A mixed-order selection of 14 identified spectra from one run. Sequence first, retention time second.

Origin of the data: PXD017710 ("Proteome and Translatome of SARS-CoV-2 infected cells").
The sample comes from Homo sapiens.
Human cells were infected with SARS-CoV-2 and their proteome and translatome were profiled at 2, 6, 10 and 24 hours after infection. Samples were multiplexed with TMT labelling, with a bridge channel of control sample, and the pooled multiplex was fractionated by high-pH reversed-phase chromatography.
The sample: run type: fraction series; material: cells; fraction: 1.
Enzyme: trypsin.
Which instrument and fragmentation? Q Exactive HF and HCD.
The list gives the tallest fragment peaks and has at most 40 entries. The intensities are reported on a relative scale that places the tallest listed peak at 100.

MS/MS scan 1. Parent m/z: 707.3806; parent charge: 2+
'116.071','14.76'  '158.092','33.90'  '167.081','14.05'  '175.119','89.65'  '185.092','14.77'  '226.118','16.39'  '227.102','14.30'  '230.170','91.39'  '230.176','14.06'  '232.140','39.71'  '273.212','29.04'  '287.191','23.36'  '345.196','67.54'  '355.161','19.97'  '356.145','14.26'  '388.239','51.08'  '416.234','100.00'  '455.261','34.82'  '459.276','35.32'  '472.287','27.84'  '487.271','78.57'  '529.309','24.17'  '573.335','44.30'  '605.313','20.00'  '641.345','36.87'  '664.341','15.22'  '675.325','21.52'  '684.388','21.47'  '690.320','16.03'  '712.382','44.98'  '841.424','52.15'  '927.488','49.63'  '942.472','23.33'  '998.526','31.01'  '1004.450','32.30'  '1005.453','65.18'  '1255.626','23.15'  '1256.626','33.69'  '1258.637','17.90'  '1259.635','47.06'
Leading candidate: [TMT6plex]-GEAPGAETPSLR
Reliability: confident
Peak labels:
158.092 y1-17
167.081 internal PS-18
175.119 y1
185.092 internal PS
226.118 internal APG
230.170 intact tag
287.191 b1
355.161 internal EAPG
388.239 a2
416.234 b2
455.261 y4-17
459.276 a3
472.287 y4
487.271 b3
573.335 y5
641.345 b5
684.388 a6
712.382 b6
841.424 b7
927.488 y9
942.472 b8
998.526 y10
Elution time: 31.4 minutes

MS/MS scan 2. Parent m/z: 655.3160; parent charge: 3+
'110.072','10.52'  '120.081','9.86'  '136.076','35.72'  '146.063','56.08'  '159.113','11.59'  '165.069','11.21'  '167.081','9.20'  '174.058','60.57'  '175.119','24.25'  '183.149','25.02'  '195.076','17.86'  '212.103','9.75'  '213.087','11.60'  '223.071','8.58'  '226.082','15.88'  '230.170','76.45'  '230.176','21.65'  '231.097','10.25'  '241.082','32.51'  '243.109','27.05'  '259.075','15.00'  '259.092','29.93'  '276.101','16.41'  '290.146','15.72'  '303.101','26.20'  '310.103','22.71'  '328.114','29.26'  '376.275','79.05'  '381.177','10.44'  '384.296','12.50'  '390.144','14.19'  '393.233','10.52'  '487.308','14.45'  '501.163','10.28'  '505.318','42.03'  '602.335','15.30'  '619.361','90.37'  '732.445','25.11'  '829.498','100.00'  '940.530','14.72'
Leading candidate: [Acetyl]-MEESVNQM[Oxidation]QPLNEK[TMT6plex]
Reliability: confident
Peak labels:
146.063 a1
174.058 b1
230.170 intact tag
231.097 internal EE-28
241.082 internal EE-18
243.109 internal NQ
259.092 internal EE
276.101 internal QM[Oxidation]
303.101 b2
376.275 y1
390.144 internal NQM[Oxidation]
487.308 y2-18
501.163 b4-18
505.318 y2
602.335 y3-17
619.361 y3
732.445 y4
829.498 y5
940.530 y6-17
Elution time: 61.6 minutes

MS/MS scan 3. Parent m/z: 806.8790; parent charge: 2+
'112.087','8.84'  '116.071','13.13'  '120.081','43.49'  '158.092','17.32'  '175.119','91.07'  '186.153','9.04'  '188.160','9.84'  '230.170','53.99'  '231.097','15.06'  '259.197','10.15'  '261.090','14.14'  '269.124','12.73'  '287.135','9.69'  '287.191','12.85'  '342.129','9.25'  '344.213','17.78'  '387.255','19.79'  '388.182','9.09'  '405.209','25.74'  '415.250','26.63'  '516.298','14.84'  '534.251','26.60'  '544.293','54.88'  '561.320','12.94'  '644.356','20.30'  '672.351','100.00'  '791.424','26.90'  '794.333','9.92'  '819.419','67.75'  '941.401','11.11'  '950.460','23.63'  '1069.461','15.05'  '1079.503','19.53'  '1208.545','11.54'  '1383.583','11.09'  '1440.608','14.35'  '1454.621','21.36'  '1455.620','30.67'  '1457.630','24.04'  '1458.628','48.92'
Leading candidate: [TMT6plex]-GGAEQFMEETER
Reliability: confident
Peak labels:
112.087 Imm-R-17
120.081 Imm-F
158.092 y1-17
175.119 y1
230.170 intact tag
231.097 internal ET
259.197 a1
261.090 internal ME
287.135 y2-17
287.191 b1
344.213 b2
387.255 a3
388.182 y3-17
405.209 y3
415.250 b3
516.298 a4
534.251 y4
544.293 b4
644.356 a5
672.351 b5
791.424 a6
794.333 y6
819.419 b6
941.401 y7
950.460 b7
1069.461 y8
1079.503 b8
1208.545 b9
Elution time: 50.9 minutes

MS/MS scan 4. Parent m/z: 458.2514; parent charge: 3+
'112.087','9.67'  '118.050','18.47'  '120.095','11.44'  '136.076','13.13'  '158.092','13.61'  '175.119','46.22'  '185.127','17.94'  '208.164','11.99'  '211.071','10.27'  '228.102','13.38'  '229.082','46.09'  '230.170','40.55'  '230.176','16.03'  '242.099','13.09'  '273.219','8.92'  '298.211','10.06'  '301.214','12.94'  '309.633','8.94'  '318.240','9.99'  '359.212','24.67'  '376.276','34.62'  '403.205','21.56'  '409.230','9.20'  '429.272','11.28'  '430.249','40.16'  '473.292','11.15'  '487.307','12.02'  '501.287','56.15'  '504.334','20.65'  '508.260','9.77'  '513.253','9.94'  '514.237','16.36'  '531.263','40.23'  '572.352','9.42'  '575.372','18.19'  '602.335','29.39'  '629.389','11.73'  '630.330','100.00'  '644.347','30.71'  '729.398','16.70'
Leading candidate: [TMT6plex]-EAAEVLQNNR
Reliability: confident
Peak labels:
112.087 Imm-R-17
158.092 y1-17
175.119 y1
230.170 intact tag
359.212 b1
403.205 y3
430.249 b2
473.292 a3
501.287 b3
513.253 y4-18
514.237 y4-17
531.263 y4
602.335 a4
630.330 b4
644.347 y5
729.398 b5
Elution time: 29.3 minutes

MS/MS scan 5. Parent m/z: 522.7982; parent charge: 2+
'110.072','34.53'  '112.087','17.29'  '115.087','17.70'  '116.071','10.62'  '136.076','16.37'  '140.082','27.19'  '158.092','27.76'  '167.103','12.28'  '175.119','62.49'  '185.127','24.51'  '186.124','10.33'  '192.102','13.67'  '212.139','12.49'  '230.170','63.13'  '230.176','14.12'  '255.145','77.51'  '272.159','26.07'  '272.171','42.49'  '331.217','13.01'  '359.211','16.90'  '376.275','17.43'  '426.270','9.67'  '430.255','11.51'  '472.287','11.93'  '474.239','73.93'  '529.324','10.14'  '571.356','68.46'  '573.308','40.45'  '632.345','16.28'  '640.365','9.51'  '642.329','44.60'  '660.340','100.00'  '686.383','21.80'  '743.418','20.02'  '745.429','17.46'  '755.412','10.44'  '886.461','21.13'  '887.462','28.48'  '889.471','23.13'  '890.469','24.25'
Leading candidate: [TMT6plex]-EDVSIPR
Reliability: confident
Peak labels:
112.087 Imm-R-17
158.092 y1-17
175.119 y1
230.170 intact tag
255.145 y2-17
272.171 y2
331.217 a1
359.211 b1
472.287 y4
474.239 b2
571.356 y5
573.308 b3
632.345 a4
642.329 b4-18
660.340 b4
686.383 y6
755.412 b5-18
Elution time: 34.9 minutes

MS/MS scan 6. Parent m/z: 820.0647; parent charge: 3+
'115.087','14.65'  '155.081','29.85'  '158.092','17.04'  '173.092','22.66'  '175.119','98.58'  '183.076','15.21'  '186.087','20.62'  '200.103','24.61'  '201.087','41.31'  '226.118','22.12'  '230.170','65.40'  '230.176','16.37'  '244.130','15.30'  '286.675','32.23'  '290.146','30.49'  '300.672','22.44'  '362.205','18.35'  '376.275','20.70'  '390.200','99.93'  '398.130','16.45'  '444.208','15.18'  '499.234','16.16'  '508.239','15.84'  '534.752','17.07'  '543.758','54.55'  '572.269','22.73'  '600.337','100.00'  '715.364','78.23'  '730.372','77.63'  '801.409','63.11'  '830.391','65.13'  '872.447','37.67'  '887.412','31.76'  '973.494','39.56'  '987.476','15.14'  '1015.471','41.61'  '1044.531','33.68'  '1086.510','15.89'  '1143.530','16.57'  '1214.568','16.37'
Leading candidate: [TMT6plex]-C[Carbamidomethyl]PLDDGQAGAAEATAAPTLEDR
Reliability: confident
Peak labels:
155.081 internal AT-18
158.092 y1-17
173.092 internal AT
175.119 y1
183.076 internal AE-18
186.087 internal GQ
200.103 internal QA
201.087 internal AE
226.118 internal ATA-18
230.170 intact tag
244.130 internal ATA
290.146 y2
362.205 a1
390.200 b1
600.337 b3
715.364 b4
730.372 y6
801.409 y7
830.391 b5
872.447 y8
887.412 b6
973.494 y9
987.476 a7
1015.471 b7
1044.531 y10
1086.510 b8
1143.530 b9
1214.568 b10
Elution time: 66.5 minutes

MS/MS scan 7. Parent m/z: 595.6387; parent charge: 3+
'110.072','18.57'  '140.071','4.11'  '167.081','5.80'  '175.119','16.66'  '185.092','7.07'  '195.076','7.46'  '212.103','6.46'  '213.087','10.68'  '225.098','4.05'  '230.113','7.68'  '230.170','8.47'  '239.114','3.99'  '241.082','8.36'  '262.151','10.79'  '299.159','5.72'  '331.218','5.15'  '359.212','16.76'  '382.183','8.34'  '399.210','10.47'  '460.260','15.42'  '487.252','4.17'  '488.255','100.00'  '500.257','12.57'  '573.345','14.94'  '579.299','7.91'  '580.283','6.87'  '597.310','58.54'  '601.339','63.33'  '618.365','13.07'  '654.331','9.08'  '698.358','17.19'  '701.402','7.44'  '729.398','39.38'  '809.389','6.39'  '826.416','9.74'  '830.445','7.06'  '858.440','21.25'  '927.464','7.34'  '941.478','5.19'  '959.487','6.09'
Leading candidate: [TMT6plex]-EEIQETQTPTHSR
Reliability: confident
Peak labels:
110.072 Imm-H
175.119 y1
212.103 internal TQ-18
225.098 internal HS
230.113 internal TQ
230.170 intact tag
239.114 internal TH
262.151 y2
299.159 y5^2
331.218 a1
359.212 b1
382.183 y3-17
399.210 y3
460.260 a2
488.255 b2
500.257 y4
573.345 a3
579.299 y5-18
580.283 y5-17
597.310 y5
601.339 b3
698.358 y6
701.402 a4
729.398 b4
809.389 y7-17
826.416 y7
830.445 a5
858.440 b5
927.464 y8
941.478 b6-18
959.487 b6
Elution time: 14.5 minutes

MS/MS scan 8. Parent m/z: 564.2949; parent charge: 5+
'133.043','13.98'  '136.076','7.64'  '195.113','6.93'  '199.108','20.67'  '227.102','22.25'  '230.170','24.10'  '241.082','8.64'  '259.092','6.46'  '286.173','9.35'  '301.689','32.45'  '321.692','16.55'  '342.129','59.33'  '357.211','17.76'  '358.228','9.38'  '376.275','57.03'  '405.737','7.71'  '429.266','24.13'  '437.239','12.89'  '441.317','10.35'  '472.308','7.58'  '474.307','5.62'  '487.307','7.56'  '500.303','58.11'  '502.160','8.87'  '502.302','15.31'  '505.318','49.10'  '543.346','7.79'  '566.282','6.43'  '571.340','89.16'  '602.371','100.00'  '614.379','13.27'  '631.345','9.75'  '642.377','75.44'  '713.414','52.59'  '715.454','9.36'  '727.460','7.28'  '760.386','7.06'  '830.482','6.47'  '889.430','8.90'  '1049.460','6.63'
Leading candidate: [TMT6plex]-GAAAAAAPPPPIEEEC[Carbamidomethyl]PEDLPEK[TMT6plex]
Reliability: confident
Peak labels:
133.043 Imm-C(cam)
195.113 internal PP
199.108 internal PE-28
227.102 internal PE
230.170 intact tag
241.082 internal EE-18
259.092 internal EE
301.689 y3^2
342.129 internal PED
358.228 b2
376.275 y1
429.266 b3
437.239 internal PPIE
472.308 a4
487.307 y2-18
500.303 b4
502.160 internal C[Carbamidomethyl]PED
502.302 internal PPPPI
505.318 y2
543.346 a5
566.282 internal PPIEE
571.340 b5
602.371 y3
614.379 a6
631.345 internal PPPPIE
642.377 b6
713.414 b7
715.454 y4
830.482 y5
Elution time: 83.1 minutes

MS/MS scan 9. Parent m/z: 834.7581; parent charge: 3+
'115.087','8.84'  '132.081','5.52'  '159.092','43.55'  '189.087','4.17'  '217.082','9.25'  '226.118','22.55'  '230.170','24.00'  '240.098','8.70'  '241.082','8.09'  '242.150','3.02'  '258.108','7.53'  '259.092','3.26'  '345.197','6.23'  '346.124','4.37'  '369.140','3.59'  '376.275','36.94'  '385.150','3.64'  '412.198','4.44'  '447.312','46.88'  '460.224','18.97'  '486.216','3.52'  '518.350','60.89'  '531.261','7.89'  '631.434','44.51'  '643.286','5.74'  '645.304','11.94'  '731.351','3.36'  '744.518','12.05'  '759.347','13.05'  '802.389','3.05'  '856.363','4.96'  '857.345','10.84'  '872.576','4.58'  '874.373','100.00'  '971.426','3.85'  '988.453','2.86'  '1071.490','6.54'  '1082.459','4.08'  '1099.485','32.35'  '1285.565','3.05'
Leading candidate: [TMT6plex]-DDANNDPQWSEEQLIAAK[TMT6plex]
Reliability: confident
Peak labels:
159.092 Imm-W
189.087 internal SE-28
217.082 internal SE
226.118 internal PQ
230.170 intact tag
240.098 internal EQ-18
241.082 internal EE-18
242.150 internal QL
258.108 internal EQ
259.092 internal EE
345.197 b1
346.124 internal SEE
376.275 y1
412.198 internal PQW
447.312 y2
460.224 b2
518.350 y3
531.261 b3
631.434 y4
645.304 b4
731.351 a5
744.518 y5
759.347 b5
856.363 b6-18
857.345 b6-17
872.576 y6
874.373 b6
971.426 b7
1071.490 a8
1082.459 b8-17
1099.485 b8
1285.565 b9
Elution time: 87.6 minutes

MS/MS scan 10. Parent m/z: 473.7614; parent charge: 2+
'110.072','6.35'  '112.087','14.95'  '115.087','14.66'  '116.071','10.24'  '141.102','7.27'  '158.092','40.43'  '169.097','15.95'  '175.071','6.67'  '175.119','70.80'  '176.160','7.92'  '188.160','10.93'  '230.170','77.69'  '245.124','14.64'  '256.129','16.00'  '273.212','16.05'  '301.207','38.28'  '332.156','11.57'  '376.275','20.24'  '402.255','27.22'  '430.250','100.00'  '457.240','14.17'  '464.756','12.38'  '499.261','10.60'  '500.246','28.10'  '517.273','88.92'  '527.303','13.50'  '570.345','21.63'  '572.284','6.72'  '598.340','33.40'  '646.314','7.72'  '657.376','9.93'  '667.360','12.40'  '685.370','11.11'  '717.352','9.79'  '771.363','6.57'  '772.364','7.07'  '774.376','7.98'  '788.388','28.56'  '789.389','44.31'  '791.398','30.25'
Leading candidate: [TMT6plex]-AEPASSR
Reliability: confident
Peak labels:
112.087 Imm-R-17
141.102 internal PA-28
158.092 y1-17
169.097 internal PA
175.071 internal SS
175.119 y1
230.170 intact tag
245.124 y2-17
256.129 internal PAS
273.212 a1
301.207 b1
332.156 y3-17
402.255 a2
430.250 b2
464.756 parent-18^2
499.261 y5-18
500.246 y5-17
517.273 y5
527.303 b3
570.345 a4
598.340 b4
646.314 y6
657.376 a5
667.360 b5-18
685.370 b5
Elution time: 9.2 minutes

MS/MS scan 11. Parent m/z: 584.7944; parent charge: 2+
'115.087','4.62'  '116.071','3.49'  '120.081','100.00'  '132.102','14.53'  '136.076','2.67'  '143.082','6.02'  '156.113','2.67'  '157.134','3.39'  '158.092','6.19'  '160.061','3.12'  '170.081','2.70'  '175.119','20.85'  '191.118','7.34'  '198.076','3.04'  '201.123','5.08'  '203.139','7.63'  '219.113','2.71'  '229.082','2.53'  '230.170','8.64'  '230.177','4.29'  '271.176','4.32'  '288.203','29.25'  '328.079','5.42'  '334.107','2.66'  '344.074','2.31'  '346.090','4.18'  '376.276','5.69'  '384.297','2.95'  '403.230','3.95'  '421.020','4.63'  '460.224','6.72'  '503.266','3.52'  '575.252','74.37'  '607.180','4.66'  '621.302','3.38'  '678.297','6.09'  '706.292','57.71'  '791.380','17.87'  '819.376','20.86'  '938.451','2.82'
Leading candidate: [TMT6plex]-DDDMLFAL
Reliability: confident
Peak labels:
120.081 Imm-F
132.102 y1
191.118 internal FA-28
203.139 y2
219.113 internal FA
230.170 intact tag
460.224 b2
575.252 b3
678.297 a4
706.292 b4
791.380 a5
819.376 b5
Elution time: 127.0 minutes

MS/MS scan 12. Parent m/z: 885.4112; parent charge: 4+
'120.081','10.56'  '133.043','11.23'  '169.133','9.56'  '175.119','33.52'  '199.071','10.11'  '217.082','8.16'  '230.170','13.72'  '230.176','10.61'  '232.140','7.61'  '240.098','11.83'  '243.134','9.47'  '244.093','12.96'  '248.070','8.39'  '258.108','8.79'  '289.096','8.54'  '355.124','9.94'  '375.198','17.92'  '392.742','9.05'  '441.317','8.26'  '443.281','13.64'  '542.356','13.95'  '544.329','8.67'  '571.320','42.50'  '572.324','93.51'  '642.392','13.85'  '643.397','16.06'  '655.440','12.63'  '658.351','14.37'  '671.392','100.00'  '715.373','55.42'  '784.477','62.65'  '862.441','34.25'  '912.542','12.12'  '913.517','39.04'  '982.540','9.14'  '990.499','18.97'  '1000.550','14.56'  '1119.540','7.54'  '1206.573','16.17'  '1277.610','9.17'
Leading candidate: [TMT6plex]-GGVEVLESC[Carbamidomethyl]QGSSNGAQDQEASEQFGSPVAER
Reliability: confident
Peak labels:
120.081 Imm-F
133.043 Imm-C(cam)
175.119 y1
199.071 internal ES-18
217.082 internal ES
230.170 intact tag
240.098 internal QE-18
243.134 internal LE
244.093 internal QD
248.070 internal SC[Carbamidomethyl]
258.108 internal QE
289.096 internal C[Carbamidomethyl]Q
375.198 y3
443.281 b3
544.329 a4
571.320 y5
572.324 b4
643.397 a5
658.351 y6
671.392 b5
715.373 y7
784.477 b6
862.441 y8
913.517 b7
982.540 b8-18
990.499 y9
1000.550 b8
1119.540 y10
1206.573 y11
1277.610 y12
Elution time: 76.6 minutes

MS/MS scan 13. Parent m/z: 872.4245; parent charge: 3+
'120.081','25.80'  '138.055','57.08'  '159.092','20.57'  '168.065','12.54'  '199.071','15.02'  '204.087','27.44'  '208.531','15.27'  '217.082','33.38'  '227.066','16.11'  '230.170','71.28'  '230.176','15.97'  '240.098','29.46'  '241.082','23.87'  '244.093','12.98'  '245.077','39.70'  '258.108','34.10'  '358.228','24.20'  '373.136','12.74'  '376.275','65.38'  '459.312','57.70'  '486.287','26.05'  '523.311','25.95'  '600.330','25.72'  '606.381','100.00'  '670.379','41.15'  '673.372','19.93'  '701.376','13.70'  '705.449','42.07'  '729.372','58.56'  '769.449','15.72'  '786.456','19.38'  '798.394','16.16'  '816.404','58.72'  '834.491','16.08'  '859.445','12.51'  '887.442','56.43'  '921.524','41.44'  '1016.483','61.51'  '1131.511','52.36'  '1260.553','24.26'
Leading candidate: [TMT6plex]-QQNESAEDEQELSEVFM[Oxidation]K[TMT6plex]
Reliability: confident
Peak labels:
120.081 Imm-F
199.071 internal ES-18
217.082 internal ES
227.066 internal ED-18
230.170 intact tag
240.098 internal EQ-18
244.093 internal NE
245.077 internal ED
258.108 internal EQ
358.228 b1
373.136 internal DEQ
376.275 y1
459.312 y2-64
486.287 b2
523.311 y2
600.330 b3
606.381 y3-64
670.379 y3
701.376 a4
705.449 y4-64
729.372 b4
769.449 y4
798.394 b5-18
816.404 b5
834.491 y5-64
859.445 a6
887.442 b6
921.524 y6-64
1016.483 b7
1131.511 b8
1260.553 b9
Elution time: 91.3 minutes

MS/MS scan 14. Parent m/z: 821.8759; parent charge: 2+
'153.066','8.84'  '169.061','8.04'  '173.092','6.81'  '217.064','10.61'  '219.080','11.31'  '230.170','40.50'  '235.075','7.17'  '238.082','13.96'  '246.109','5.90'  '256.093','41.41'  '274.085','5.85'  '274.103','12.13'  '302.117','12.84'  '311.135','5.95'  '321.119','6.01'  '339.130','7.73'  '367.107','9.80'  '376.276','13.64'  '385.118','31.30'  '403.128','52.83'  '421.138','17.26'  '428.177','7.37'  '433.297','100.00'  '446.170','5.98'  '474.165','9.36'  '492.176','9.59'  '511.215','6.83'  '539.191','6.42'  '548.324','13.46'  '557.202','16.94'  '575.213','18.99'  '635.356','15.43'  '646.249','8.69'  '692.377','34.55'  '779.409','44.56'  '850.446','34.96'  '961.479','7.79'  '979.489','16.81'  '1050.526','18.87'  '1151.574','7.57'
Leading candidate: [Acetyl]-SGSM[Oxidation]ATAEASGSDGK[TMT6plex]
Reliability: confident
Peak labels:
169.061 b2-18
173.092 internal AT
217.064 internal SM[Oxidation]-18
219.080 internal M[Oxidation]A
230.170 intact tag
235.075 internal SM[Oxidation]
246.109 a3
256.093 b3-18
274.103 b3
376.276 y1
403.128 b4-18
421.138 b4
428.177 b5-64
433.297 y2
474.165 b5-18
492.176 b5
548.324 y3
575.213 b6-18
635.356 y4
646.249 b7-18
692.377 y5
779.409 y6
850.446 y7
961.479 y8-18
979.489 y8
1050.526 y9
1151.574 y10
Elution time: 18.1 minutes